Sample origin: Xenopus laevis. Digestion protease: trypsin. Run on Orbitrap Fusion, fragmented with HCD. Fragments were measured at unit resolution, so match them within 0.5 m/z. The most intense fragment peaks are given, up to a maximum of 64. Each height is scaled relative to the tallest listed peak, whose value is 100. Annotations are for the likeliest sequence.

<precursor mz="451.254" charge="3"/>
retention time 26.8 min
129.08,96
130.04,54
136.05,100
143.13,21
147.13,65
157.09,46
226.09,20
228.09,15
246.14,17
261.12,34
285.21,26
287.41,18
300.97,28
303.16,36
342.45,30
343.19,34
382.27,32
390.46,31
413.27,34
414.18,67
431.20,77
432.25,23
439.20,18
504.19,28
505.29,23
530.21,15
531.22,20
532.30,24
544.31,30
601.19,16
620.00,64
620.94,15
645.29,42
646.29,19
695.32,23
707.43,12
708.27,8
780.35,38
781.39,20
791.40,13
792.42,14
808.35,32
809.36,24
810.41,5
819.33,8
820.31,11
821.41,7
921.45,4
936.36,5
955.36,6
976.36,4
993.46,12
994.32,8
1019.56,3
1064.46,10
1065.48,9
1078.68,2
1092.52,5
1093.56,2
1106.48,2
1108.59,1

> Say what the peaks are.
ion	m/z
y1	147.13
y2	246.14
y3	303.16
y4	431.20
y5	544.31
y6	707.43
y7	821.41
y10^2+	620.00
b2	228.09
b4	531.22
b5	645.29
b6	808.35
b7	921.45
b9	1106.48
y1-H2O	129.08
y3-H2O	285.21
y4-H2O	413.27
imm Y	136.05
y4 13C	432.25
b5 13C	646.29

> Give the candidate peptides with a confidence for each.
LNRFNYIQGVK
Certainty: 0.99

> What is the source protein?
Cytosolic non-specific dipeptidase (cndp2.L, Q6DJK5), residues 451 to 461; it is shared, with other genes numbering 3.

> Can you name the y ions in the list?
y1, y2, y3, y4, y5, y6, y7 and y10.

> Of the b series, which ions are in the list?
b2, b4, b5, b6, b7 and b9.

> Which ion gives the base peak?
What appears at m/z 136.05 is imm Y, namely the immonium ion of tyrosine.